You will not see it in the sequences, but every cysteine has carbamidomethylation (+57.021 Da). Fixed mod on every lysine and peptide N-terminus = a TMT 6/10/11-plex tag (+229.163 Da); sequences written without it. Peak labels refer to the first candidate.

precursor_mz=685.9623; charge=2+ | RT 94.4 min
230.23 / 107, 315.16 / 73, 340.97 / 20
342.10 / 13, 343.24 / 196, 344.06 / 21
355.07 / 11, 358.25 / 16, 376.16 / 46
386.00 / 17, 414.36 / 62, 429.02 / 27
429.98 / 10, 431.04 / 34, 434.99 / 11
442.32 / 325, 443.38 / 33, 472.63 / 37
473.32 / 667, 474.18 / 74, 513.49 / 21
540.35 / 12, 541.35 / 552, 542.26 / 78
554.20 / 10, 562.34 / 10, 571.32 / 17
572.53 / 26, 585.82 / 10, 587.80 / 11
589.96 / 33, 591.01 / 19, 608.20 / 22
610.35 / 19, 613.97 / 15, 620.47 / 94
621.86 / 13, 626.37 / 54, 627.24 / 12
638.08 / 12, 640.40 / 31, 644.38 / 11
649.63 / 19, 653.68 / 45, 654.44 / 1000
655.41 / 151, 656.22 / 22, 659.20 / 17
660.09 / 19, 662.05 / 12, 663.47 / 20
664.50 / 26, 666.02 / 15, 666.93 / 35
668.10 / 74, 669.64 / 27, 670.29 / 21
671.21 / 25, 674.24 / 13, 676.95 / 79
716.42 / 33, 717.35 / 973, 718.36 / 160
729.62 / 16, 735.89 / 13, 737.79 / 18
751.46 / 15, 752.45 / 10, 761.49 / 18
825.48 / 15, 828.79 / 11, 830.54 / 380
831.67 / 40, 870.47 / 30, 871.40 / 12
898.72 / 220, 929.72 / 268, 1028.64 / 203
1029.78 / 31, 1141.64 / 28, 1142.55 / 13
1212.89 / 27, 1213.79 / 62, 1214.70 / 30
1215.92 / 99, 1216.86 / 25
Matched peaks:
376.16  y1
473.32  y2
620.47  y3
717.35  y4
830.54  y5
929.72  y6
1028.64  y7
343.24  b1
442.32  b2
541.35  b3
654.44  b4
898.72  b6
315.16  a1
414.36  a2
513.49  a3
676.95  p-H2O++
443.38  b2 13C
474.18  y2 13C
542.26  b3 13C
655.41  b4 13C
718.36  y4 13C
831.67  y5 13C
1029.78  y7 13C
ID: LVVLPFPK - 0.99
Modified residues: only the fixed ones
Elemental formula: C63[13C]8H117N11[15N]2O13
Precursor error: -0.2 ppm
Intensity explained: 79%
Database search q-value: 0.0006
Source protein: Fetuin-B (FETUB, Q9UGM5)
Residues: 353-360
Protein's organism: Homo sapiens
Observed mass: 1369.910 Da

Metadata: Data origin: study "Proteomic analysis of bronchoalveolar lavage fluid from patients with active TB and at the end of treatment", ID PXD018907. Sample organism: Homo sapiens. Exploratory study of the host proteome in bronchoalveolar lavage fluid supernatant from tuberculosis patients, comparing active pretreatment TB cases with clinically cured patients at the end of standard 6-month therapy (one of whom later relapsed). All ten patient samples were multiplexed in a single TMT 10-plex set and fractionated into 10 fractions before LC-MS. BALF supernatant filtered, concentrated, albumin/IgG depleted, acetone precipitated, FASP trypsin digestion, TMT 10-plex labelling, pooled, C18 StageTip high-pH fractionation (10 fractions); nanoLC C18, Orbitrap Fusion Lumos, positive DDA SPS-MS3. Conditions of this sample: material: bronchoalveolar lavage fluid supernatant; mixed groups: active TB pretreatment and end of treatment in one TMT set; extract: albumin and IgG depleted, C18 StageTip fractionated peptides; fraction: fraction 10. Enzyme: trypsin. Acquisition details: instrument Orbitrap Fusion Lumos, fragmentation CID. MS2 resolution: low (0.5 m/z tolerance).